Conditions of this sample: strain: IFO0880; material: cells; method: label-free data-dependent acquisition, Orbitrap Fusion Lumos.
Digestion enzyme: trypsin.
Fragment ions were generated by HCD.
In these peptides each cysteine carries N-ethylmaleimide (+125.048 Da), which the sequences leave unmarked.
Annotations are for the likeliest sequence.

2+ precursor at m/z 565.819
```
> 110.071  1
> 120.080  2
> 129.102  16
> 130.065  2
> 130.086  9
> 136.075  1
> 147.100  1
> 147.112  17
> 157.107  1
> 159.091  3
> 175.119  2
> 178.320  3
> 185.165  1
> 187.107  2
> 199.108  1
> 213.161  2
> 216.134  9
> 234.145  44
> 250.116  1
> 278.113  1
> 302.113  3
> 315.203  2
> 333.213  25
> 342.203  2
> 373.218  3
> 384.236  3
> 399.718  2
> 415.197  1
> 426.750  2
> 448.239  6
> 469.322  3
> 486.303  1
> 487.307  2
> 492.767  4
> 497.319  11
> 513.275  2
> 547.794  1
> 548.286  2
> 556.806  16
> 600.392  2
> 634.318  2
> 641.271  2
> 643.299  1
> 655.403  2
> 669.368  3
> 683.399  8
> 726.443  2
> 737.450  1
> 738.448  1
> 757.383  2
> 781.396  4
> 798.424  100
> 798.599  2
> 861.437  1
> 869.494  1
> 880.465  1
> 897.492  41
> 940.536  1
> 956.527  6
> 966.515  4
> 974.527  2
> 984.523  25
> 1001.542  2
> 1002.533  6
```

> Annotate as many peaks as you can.
y1 +K = 147.112, y2 +S = 234.145, y3 +V = 333.213, y4 +D = 448.239, y5 +W = 634.318, y7 +NL = 861.437, y8 +I = 974.527, b3 +RIN = 384.236, b4 +L = 497.319, b5 +W = 683.399, b5^2+ = 342.203, b6 +D = 798.424, b6^2+ = 399.718, b7 +V = 897.492, b8 +S = 984.523, b8^2+ = 492.767, y1-18 = 129.102, y1-17 = 130.086, y2-18 = 216.134, y3-18 = 315.203, y8-18 = 956.527, b6-17 = 781.396, b7-17 = 880.465, b8-18 = 966.515, a4 = 469.322, a5 = 655.403, a7 = 869.494, internal VS = 187.107, internal WD = 302.113, internal LWD = 415.197, imm(W) = 159.091

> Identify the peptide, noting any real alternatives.
RINLWDVSK, 99%

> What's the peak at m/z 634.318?
The peak at m/z 634.318 is y5: the last 5 residues (WDVSK), charge 1+.

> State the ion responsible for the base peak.
Identity of m/z 798.424: b6 - the first 6 residues (RINLWD), charge 1+.